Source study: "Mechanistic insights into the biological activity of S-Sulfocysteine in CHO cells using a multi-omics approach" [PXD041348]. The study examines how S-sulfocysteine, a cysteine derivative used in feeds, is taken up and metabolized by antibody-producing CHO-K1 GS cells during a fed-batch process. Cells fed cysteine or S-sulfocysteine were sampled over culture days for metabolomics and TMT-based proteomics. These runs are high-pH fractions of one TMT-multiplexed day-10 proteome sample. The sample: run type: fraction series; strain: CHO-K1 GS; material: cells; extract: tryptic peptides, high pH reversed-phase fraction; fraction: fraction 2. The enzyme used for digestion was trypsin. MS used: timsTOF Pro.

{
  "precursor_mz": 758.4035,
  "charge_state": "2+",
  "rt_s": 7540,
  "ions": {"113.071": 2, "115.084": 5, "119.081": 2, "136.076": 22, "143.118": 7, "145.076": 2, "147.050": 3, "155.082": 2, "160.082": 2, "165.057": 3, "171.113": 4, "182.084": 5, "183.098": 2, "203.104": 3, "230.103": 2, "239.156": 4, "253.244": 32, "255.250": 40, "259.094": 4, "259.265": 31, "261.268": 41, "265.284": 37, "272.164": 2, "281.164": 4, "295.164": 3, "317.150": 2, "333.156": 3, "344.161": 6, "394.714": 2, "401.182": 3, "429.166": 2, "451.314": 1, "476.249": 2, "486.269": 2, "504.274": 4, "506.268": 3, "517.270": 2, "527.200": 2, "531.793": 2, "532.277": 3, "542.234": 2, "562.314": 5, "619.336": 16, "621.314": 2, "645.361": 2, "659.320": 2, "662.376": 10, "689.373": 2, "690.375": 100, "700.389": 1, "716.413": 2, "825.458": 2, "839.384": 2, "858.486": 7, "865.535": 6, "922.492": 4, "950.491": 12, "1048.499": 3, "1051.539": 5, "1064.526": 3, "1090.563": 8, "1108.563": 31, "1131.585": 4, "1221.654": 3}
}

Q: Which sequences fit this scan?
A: (tmtpro)-QEGAPYTGILY
Posterior probability: 0.99

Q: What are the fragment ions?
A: 136.076 imm. Y, 182.084 y1, 295.164 y2, 532.277 internal-PYTGI, 562.314 b2, 619.336 b3, 645.361 internal-PYTGIL, 662.376 a4, 690.375 b4, 922.492 a6, 950.491 b6, 1051.539 b7, 1090.563 b8-H2O, 1108.563 b8, 1221.654 b9

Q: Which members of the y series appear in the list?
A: y1 and y2.

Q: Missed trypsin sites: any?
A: Count: 0.